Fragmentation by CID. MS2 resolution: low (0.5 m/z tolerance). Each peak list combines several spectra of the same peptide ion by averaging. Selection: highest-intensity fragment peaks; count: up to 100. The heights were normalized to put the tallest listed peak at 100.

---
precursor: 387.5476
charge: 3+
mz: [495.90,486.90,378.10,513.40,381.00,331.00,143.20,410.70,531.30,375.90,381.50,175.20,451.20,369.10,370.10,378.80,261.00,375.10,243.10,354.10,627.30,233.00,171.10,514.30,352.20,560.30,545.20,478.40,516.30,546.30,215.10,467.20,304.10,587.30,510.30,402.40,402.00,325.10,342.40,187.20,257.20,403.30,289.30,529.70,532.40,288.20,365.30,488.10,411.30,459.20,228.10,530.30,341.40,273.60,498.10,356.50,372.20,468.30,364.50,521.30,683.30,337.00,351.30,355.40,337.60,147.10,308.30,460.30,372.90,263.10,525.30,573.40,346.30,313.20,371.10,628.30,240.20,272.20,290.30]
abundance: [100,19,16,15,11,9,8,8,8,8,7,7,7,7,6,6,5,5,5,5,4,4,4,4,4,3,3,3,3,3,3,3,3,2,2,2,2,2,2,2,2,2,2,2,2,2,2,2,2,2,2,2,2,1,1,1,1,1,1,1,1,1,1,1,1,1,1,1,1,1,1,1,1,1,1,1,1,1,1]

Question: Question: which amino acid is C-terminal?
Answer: R, arginine.

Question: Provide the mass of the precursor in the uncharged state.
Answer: 1159.621 Da, i.e. (m/z − 1.00728) × 3.

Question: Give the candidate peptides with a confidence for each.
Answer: GIGIHHSGLNR 0.99

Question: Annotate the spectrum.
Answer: y1 = 175.20, y7^2 = 410.70, y9^2 = 495.90, y9^3 = 331.00, b2 = 171.10, b5 = 478.40, y9-18^2 = 486.90, a2 = 143.20

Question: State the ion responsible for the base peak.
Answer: Assignment for m/z 495.90: y9^2, i.e. the last 9 residues (GIHHSGLNR), charge 2+.

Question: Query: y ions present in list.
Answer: y1, y7 and y9.